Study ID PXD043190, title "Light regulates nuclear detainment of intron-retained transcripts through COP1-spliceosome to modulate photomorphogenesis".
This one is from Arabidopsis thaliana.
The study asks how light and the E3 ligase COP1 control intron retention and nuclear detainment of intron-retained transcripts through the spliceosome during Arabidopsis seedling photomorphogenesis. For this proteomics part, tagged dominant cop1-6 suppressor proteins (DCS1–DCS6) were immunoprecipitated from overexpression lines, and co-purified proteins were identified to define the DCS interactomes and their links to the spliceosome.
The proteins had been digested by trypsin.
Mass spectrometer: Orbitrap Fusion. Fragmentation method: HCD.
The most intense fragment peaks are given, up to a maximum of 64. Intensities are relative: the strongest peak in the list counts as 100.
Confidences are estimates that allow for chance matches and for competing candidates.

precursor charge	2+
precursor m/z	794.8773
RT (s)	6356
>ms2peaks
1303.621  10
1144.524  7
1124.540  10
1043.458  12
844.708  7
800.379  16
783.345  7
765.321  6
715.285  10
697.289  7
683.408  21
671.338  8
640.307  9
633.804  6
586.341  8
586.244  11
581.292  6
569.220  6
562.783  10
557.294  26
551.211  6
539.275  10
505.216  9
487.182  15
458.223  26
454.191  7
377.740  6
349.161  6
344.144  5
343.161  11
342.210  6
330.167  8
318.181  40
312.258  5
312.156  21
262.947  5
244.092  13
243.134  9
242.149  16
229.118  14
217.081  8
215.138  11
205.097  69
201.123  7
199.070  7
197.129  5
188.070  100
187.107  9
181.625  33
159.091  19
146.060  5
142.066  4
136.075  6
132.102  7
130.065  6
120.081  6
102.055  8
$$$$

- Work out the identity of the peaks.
  102.055 = imm. E | 159.091 = imm. W | 199.070 = b2-H2O | 205.097 = y1 | 217.081 = b2 | 312.156 = b3-H2O | 318.181 = y2 | 330.167 = b3 | 343.161 = internal VNE | 344.144 = internal DVE | 458.223 = b4 | 539.275 = b5-H2O | 557.294 = b5 | 671.338 = b6 | 783.345 = b7-NH3 | 800.379 = b7 | 1043.458 = b9

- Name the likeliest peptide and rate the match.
  DTLQVNEQDVELW (firm, 99%)

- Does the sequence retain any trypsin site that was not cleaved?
  None were missed.

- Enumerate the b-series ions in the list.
  b2, b3, b4, b5, b6, b7 and b9.

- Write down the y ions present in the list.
  y1 and y2.